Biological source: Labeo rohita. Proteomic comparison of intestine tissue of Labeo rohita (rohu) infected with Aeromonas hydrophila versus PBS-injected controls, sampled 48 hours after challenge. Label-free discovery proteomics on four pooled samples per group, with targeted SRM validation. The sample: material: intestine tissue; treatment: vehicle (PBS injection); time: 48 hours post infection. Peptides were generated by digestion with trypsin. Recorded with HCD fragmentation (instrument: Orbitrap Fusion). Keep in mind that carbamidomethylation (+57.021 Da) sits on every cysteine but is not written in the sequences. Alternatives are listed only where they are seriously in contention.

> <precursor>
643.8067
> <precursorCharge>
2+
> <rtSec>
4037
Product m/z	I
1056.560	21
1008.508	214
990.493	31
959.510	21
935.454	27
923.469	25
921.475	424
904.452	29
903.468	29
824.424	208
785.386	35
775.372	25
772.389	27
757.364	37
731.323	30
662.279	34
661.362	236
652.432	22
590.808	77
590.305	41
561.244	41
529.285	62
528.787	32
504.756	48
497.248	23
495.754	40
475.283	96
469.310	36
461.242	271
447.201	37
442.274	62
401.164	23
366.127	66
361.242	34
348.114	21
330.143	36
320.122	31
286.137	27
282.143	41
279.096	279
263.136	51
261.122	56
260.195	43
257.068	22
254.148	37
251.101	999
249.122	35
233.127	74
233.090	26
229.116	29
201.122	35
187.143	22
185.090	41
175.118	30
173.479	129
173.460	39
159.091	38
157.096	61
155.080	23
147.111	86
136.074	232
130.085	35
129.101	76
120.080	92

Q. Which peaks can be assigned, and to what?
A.
* 147.111 = y_1
* 260.195 = y_2
* 361.242 = y_3
* 475.283 = y_4
* 661.362 = y_5
* 824.424 = y_6
* 921.475 = y_7
* 461.242 = y_7++
* 1008.508 = y_8
* 504.756 = y_8++
* 279.096 = b_2
* 366.127 = b_3
* 129.101 = y_1-H2O
* 130.085 = y_1-NH3
* 903.468 = y_7-H2O
* 904.452 = y_7-NH3
* 990.493 = y_8-H2O
* 495.754 = y_8-H2O++
* 348.114 = b_3-H2O
* 251.101 = a_2
* 157.096 = int(SP-CO)
* 185.090 = int(SP)
* 233.127 = int(PY-CO)
* 261.122 = int(PY)
* 447.201 = int(PYW)
* 561.244 = int(PYWN)
* 775.372 = int(PYWNTI)
* 136.074 = Imm-Y
* 159.091 = Imm-W

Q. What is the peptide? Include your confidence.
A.
  DYSPYWNTIK - 99%

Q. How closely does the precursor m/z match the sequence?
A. Calc. m/z 643.8062, error +0.7 ppm.

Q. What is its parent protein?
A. IF rod domain-containing protein (ROHU_021778, A0A498MTM3), residues 1665 to 1674; number of other genes with the same peptide: 7.

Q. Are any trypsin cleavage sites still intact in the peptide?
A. Missed sites: 0.